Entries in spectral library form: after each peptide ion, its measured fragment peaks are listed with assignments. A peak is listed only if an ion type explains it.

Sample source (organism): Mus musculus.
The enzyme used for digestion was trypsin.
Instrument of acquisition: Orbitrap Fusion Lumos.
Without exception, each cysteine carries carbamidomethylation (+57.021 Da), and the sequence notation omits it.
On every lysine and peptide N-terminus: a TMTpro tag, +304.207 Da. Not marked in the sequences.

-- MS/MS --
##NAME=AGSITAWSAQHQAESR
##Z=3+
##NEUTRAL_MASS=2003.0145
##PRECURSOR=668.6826
MZ,Abund,Annotation
110.072,590,immonium H
112.087,191,immonium R-NH3
159.092,999,immonium W
175.121,266,y1
262.152,227,y2
433.274,158,b2
520.308,605,b3
590.290,272,y5
633.391,452,b4
727.352,382,y6
734.447,284,b5
805.484,326,b6
855.411,222,y7
1013.480,366,y9
Match confidence: very high